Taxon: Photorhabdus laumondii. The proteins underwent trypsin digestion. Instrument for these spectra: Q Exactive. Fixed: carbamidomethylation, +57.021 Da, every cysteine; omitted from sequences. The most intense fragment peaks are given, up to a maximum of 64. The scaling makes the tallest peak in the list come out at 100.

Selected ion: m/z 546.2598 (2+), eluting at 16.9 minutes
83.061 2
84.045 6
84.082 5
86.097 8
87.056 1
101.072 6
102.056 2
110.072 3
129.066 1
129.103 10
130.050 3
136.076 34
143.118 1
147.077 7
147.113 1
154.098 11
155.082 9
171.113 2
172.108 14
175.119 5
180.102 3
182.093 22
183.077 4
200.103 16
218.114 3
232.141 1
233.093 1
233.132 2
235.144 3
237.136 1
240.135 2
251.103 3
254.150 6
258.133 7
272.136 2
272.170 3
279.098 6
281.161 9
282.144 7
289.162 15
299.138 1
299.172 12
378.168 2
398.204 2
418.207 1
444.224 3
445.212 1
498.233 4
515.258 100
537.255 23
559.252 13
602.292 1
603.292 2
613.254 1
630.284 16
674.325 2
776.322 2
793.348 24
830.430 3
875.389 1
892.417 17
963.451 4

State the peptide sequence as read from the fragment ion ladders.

Precursor neutral mass is 1090.505 Da (m/z 546.2598, charge state 2+).

Take water plus a proton (19.018) as the start and read the y series from the C-terminus:
y1 175.119: +156.101 = R
y2 289.162: +114.043 = N
y3 418.207: +129.045 = E
y4 515.258: +97.051 = P
y5 630.284: +115.026 = D
y6 793.348: +163.064 = Y
y7 892.417: +99.069 = V
y8 963.451: +71.034 = A
From the last y ion up to MH+: 128.06 = Q

We read the b series from the N-terminus, starting from a proton (1.007):
b2 200.103: +199.096 = a gap, perhaps A + Q
b3 299.172: +99.069 = V

Peptide: QAVYDPENR | calculated mass: 1090.504 Da.

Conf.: 99%
Identified fragments: {"immonium E-H2O": 84.045, "immonium N": 87.056, "a1": 101.072, "immonium E": 102.056, "immonium Y": 136.076, "internal AV-CO": 143.118, "internal AV": 171.113, "a2": 172.108, "y1": 175.119, "b2-H2O": 182.093, "b2-NH3": 183.077, "b2": 200.103, "internal YD-CO": 251.103, "y4²⁺": 258.133, "y2-NH3": 272.136, "internal YD": 279.098, "b3-H2O": 281.161, "b3-NH3": 282.144, "y2": 289.162, "b3": 299.172, "internal VYD": 378.168, "y3": 418.207, "b4-H2O": 444.224, "b4-NH3": 445.212, "y4-NH3": 498.233, "y4": 515.258, "parent-H2O²⁺": 537.255, "b5-H2O": 559.252, "y5-NH3": 613.254, "y5": 630.284, "y6-NH3": 776.322, "y6": 793.348, "y7-NH3": 875.389, "y7": 892.417, "y8": 963.451}